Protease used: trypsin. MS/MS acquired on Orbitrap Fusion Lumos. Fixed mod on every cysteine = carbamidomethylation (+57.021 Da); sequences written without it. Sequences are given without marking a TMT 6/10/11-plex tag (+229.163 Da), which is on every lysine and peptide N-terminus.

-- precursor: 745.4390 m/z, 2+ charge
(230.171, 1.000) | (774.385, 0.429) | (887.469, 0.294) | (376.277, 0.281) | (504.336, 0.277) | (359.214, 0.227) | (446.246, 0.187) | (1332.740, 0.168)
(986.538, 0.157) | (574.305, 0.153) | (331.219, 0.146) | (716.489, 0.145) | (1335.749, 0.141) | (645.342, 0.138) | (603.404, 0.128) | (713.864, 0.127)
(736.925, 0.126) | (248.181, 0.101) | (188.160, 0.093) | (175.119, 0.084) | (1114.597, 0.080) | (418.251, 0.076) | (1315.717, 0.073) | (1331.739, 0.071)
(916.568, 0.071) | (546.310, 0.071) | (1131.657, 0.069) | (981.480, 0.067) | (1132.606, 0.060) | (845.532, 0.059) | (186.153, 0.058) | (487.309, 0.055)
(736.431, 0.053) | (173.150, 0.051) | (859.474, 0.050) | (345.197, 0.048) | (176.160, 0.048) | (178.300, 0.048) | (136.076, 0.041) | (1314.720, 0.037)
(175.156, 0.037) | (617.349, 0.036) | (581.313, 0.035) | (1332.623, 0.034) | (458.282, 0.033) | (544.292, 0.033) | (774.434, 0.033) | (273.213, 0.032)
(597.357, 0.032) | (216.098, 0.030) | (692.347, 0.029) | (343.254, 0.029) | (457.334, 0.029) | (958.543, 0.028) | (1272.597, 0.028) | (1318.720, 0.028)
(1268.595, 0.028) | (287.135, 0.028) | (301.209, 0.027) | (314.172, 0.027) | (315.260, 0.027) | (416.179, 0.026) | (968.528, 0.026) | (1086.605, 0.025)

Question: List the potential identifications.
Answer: ESQAELVQK [0.99]

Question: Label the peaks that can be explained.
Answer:
376.277 → y1+
504.336 → y2+
603.404 → y3+
716.489 → y4+
845.532 → y5+
916.568 → y6+
1131.657 → y8+
359.214 → b1+
446.246 → b2+
574.305 → b3+
645.342 → b4+
774.385 → b5+
887.469 → b6+
986.538 → b7+
1114.597 → b8+
487.309 → y2-NH3+
968.528 → b7-H2O+
331.219 → a1+
418.251 → a2+
546.310 → a3+
617.349 → a4+
859.474 → a6+
958.543 → a7+
1086.605 → a8+
736.431 → precursor-H2O++
736.925 → precursor-NH3++
216.098 → int SQ
287.135 → int SQA
314.172 → int AEL
416.179 → int SQAE
230.171 → cleaved tag

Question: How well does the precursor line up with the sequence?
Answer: Calculated m/z 745.4350 implies an error of +5.4 ppm.

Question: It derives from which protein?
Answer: Leucine zipper putative tumor suppressor 2 (Lzts2, Q91YU6), residues 461 to 469.